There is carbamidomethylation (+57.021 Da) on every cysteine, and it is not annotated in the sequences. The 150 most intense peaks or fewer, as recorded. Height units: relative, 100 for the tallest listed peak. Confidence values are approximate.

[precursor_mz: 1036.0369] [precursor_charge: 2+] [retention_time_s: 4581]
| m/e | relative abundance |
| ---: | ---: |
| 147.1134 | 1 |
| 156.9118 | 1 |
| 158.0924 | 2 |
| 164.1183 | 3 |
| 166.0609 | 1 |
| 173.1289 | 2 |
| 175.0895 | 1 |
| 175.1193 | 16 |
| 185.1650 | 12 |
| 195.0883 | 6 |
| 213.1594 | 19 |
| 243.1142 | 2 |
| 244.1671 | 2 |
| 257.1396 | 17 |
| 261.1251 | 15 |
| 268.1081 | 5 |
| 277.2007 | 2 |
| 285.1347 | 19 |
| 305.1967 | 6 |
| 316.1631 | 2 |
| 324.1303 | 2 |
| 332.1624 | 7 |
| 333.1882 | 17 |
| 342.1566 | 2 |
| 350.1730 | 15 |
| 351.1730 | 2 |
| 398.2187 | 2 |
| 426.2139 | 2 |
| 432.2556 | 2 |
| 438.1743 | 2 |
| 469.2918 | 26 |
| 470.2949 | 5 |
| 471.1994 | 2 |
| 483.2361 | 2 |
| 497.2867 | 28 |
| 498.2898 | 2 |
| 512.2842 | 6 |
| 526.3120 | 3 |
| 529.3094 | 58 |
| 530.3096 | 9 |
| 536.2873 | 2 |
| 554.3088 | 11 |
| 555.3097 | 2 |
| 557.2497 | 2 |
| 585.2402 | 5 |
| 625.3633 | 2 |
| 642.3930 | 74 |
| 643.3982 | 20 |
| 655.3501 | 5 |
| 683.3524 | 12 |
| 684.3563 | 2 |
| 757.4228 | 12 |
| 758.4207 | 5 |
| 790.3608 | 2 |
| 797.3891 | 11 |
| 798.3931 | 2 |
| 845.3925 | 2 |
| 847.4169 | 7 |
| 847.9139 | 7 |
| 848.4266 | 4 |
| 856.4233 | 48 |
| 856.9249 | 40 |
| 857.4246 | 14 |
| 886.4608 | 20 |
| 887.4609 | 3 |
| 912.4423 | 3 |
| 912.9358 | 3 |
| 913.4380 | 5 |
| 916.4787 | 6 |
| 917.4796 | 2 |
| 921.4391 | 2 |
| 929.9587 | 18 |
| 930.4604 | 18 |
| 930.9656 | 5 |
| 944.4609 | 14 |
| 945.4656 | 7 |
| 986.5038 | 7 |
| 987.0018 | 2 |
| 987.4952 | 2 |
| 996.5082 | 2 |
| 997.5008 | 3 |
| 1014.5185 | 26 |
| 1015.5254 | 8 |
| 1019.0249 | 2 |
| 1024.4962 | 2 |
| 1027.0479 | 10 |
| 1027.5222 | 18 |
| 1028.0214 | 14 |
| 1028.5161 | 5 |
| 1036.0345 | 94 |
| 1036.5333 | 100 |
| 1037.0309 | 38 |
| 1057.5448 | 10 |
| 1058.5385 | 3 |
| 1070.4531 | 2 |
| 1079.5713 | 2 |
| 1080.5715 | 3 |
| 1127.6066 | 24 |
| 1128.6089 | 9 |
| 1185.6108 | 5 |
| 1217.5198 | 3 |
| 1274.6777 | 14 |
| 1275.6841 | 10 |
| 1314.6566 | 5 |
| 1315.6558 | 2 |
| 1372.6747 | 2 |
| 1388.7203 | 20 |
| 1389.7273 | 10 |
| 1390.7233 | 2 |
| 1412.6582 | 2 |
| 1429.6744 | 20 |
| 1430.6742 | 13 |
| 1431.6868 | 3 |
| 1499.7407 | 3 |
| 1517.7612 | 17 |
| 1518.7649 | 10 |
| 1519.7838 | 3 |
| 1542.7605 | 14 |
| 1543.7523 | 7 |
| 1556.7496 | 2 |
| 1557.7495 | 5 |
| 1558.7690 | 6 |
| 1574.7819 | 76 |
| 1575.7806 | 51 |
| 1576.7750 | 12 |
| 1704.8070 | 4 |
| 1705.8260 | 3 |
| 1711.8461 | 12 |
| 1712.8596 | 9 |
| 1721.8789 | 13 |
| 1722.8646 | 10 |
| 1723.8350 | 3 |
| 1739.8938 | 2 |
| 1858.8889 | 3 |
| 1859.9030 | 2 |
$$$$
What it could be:
- VLFHGENFLQEDLPVGTR: firm, 99%
Formula: C94H143N25O28
Theoretical neutral mass: 2070.0534 Da
Precursor error: +2.8 ppm
Share of listed intensity explained: 88%
Bond coverage: 16 of 17
Species: Myxococcus xanthus
Precursor neutral mass: 2070.059 Da
Annotation:
- y1-NH3, 158.0924
- y1, 175.1193
- a2, 185.1650
- int HG, 195.0883
- b2, 213.1594
- int FH-CO, 257.1396
- int FH, 285.1347
- y3-NH3, 316.1631
- int HGE, 324.1303
- y3, 333.1882
- int FHG, 342.1566
- int LFH, 398.2187
- y4, 432.2556
- int HGEN, 438.1743
- a4, 469.2918
- a4 13C, 470.2949
- int FHGE, 471.1994
- b4, 497.2867
- b4 13C, 498.2898
- y5-NH3, 512.2842
- a5, 526.3120
- y5, 529.3094
- y5 13C, 530.3096
- b5, 554.3088
- b5 13C, 555.3097
- y6-NH3, 625.3633
- y6, 642.3930
- y6 13C, 643.3982
- b6, 683.3524
- b6 13C, 684.3563
- y7, 757.4228
- y7 13C, 758.4207
- b7, 797.3891
- b7 13C, 798.3931
- y15-H2O(2+), 847.4169
- y15-H2O(2+) 13C, 847.9139
- y15(2+), 856.4233
- y15(2+) 13C, 856.9249
- y15(2+) 13C2, 857.4246
- y8, 886.4608
- y8 13C, 887.4609
- y16-NH3(2+), 921.4391
- y16(2+), 929.9587
- y16(2+) 13C, 930.4604
- y16(2+) 13C2, 930.9656
- b8, 944.4609
- b8 13C, 945.4656
- y17(2+), 986.5038
- y17(2+) 13C, 987.0018
- y17(2+) 13C2, 987.4952
- y9-H2O, 996.5082
- y9-NH3, 997.5008
- y9, 1014.5185
- y9 13C, 1015.5254
- prec-NH3(2+), 1027.5222
- prec-NH3(2+) 13C, 1028.0214
- prec-NH3(2+) 13C2, 1028.5161
- prec(2+), 1036.0345
- prec(2+) 13C, 1036.5333
- prec(2+) 13C2, 1037.0309
- b9, 1057.5448
- y10, 1127.6066
- y10 13C, 1128.6089
- b10, 1185.6108
- y11, 1274.6777
- y11 13C, 1275.6841
- b11, 1314.6566
- b11 13C, 1315.6558
- y12, 1388.7203
- y12 13C, 1389.7273
- y12 13C2, 1390.7233
- b12-NH3, 1412.6582
- b12, 1429.6744
- b12 13C, 1430.6742
- b12 13C2, 1431.6868
- y13-H2O, 1499.7407
- y13, 1517.7612
- y13 13C, 1518.7649
- b13, 1542.7605
- b13 13C, 1543.7523
- y14-NH3, 1557.7495
- y14, 1574.7819
- y14 13C, 1575.7806
- y14 13C2, 1576.7750
- y15, 1711.8461
- y15 13C, 1712.8596
- y16, 1858.8889
- y16 13C, 1859.9030

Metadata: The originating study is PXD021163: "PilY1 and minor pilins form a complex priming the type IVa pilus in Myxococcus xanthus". Species of origin: Myxococcus xanthus DK 1622. Experimental condition: strain: DK1622 derivative. Proteins were digested with trypsin. Instrument | Q Exactive.